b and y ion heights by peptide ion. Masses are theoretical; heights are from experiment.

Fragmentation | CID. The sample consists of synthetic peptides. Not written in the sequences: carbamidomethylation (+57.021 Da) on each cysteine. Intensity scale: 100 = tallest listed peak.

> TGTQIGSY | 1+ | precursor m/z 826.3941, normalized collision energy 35
260.124;2 <b3>
269.113;5 <y2>
326.135;5 <y3>
388.183;30 <b4>
439.219;14 <y4>
501.267;100 <b5>
558.288;20 <b6>
567.277;14 <y5>
645.320;49 <b7>
668.325;10 <y6>

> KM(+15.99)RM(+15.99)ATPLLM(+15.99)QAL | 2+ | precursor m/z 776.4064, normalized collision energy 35
276.138;2 <b2>
331.198;3 <y3>
478.233;8 <y4>
579.274;4 <b4>
591.317;4 <y5>
611.311;7 <b10^2>
638.841;3 <y11^2>
650.311;4 <b5>
675.341;19 <b11^2>
704.401;9 <y6>
710.859;46 <b12^2>
712.359;100 <y12^2>
751.359;11 <b6>
801.454;27 <y7>
902.502;6 <y8>
961.496;8 <b8>
1074.580;11 <b9>
1221.615;4 <b10>
1276.675;1 <y11>
1423.711;2 <y12>

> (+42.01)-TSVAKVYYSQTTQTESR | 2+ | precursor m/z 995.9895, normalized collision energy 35
330.166;10 <b3>
391.194;2 <y3>
401.203;13 <b4>
492.241;6 <y4>
529.298;2 <b5>
600.778;2 <y10^2>
620.300;4 <y5>
628.366;25 <b6>
721.348;11 <y6>
791.430;7 <b7>
795.892;12 <y13^2>
822.395;17 <y7>
831.410;8 <y14^2>
880.944;2 <y15^2>
924.460;6 <y16^2>
950.454;13 <y8>
954.493;3 <b8>
1037.486;45 <y9>
1169.584;2 <b10>
1200.549;52 <y10>
1270.631;1 <b11>
1363.612;100 <y11>
1462.681;44 <y12>
1499.738;2 <b13>
1590.776;9 <y13>
1661.813;5 <y14>
1729.828;2 <b15>

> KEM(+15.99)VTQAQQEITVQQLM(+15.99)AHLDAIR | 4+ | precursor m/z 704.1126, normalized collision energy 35
359.240;2 <y3>
398.227;2 <y7^2>
402.700;5 <b7^2>
405.180;2 <b3>
437.899;2 <y11^3>
466.729;7 <b8^2>
471.745;9 <y8^2>
474.267;2 <y4>
504.249;14 <b4>
528.287;10 <y9^2>
530.758;9 <b9^2>
542.299;6 <y14^3>
585.314;4 <y15^3>
587.351;8 <y5>
592.316;13 <y10^2>
595.280;33 <b10^2>
605.296;7 <b5>
628.000;11 <y16^3>
651.822;26 <b11^2>
656.346;40 <y11^2>
670.686;8 <y17^3>
694.365;5 <y18^3>
724.410;4 <y6>
733.355;13 <b6>
737.051;4 <y19^3>
743.033;8 <b19^3>
751.880;6 <b13^2>
756.404;100 <y13^2>
770.734;10 <y20^3>
780.728;3 <b20^3>
795.447;3 <y7>
803.757;2 <y21^3>
804.392;13 <b7>
812.946;71 <y14^2>
815.909;4 <b14^2>
819.070;5 <b21^3>
842.749;2 <b22^3>
852.768;3 <y22^3>
877.467;45 <y15^2>
879.938;8 <b15^2>
895.783;3 <y23^3>
932.451;18 <b8>
936.480;5 <b16^2>
941.496;38 <y16^2>
942.483;17 <y8>
1005.525;3 <y17^2>
1041.044;2 <y18^2>
1060.509;4 <b9>
1189.552;3 <b10>
1278.649;1 <y22^2>
1302.636;1 <b11>

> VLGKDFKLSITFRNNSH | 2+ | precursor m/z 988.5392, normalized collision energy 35
357.152;2 <y3>
398.276;6 <b4>
471.195;5 <y4>
494.752;11 <y8^2>
513.303;30 <b5>
538.268;1 <y9^2>
551.337;2 <b10^2>
627.296;16 <y5>
658.857;2 <y11^2>
660.372;22 <b6>
675.395;1 <b12^2>
732.391;14 <y12^2>
753.446;4 <b13^2>
774.364;21 <y6>
788.466;24 <b7>
789.905;11 <y13^2>
810.467;4 <b14^2>
853.952;6 <y14^2>
867.489;20 <b15^2>
875.412;63 <y7>
882.463;50 <y15^2>
901.551;60 <b8>
911.005;100 <b16^2>
939.005;28 <y16^2>
1075.528;82 <y9>
1101.667;24 <b10>
1188.612;64 <y10>
1202.714;11 <b11>
1316.707;21 <y11>
1349.783;11 <b12>
1463.775;62 <y12>
1505.884;6 <b13>
1578.802;20 <y13>
1619.927;2 <b14>
1733.970;3 <b15>
1763.919;1 <y15>
1821.002;6 <b16>

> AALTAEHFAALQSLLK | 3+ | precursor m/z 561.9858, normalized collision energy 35
256.166;5 <b3>
260.197;3 <y2>
351.231;3 <y6^2>
357.213;5 <b4>
373.281;1 <y3>
386.750;3 <y7^2>
421.214;2 <b8^2>
428.250;3 <b5>
456.732;13 <b9^2>
460.313;6 <y4>
492.251;11 <b10^2>
495.803;2 <y9^2>
548.793;10 <b11^2>
588.372;12 <y5>
612.822;5 <b12^2>
628.854;16 <y11^2>
656.338;2 <b13^2>
664.372;16 <y12^2>
694.352;1 <b7>
701.456;9 <y6>
712.880;5 <b14^2>
714.896;74 <y13^2>
769.422;14 <b15^2>
771.438;100 <y14^2>
772.493;28 <y7>
806.956;5 <y15^2>
841.420;1 <b8>
843.530;3 <y8>
912.457;3 <b9>
983.495;5 <b10>